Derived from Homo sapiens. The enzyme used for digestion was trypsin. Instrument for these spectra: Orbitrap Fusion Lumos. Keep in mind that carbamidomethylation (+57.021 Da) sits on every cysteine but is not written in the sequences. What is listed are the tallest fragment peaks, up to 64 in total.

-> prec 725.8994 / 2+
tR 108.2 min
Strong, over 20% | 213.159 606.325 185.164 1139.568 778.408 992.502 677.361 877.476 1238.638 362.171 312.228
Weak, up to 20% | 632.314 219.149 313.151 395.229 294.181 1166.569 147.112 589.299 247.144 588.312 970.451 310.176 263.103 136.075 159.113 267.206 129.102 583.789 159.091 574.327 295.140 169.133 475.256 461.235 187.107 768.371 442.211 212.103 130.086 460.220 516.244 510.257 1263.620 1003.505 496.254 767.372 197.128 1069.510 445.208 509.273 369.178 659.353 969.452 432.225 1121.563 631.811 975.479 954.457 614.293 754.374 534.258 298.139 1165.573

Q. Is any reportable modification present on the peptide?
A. None.

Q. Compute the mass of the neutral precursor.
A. 1449.784 Da, from (m/z − 1.00728) × 2.

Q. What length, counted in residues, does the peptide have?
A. 13 residues.

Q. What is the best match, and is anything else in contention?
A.
  VLVFDVTAPNTFK: firm, 99%

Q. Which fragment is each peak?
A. 147.112 y1 | 294.181 y2 | 395.229 y3 | 509.273 y4 | 606.325 y5 | 677.361 y6 | 778.408 y7 | 877.476 y8 | 992.502 y9 | 1139.568 y10 | 1238.638 y11 | 213.159 b2 | 312.228 b3 | 574.327 b5 | 129.102 y1-H2O | 130.086 y1-NH3 | 588.312 y5-H2O | 589.299 y5-NH3 | 659.353 y6-H2O | 975.479 y9-NH3 | 1121.563 y10-H2O | 185.164 a2 | 212.103 PN internal | 219.149 VF-CO internal | 247.144 VF internal | 263.103 FD internal | 295.140 PNT-H2O internal | 313.151 PNT internal | 362.171 VFD internal | 460.220 PNTF internal | 461.235 VFDV internal | 475.256 LVFD internal

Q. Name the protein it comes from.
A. Ras-related protein Rab-7a (RAB7A, P51149), residues 85 to 97.

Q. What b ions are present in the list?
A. b2, b3 and b5.

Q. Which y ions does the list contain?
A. y1, y2, y3, y4, y5, y6, y7, y8, y9, y10 and y11.

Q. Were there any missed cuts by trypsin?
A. No, none.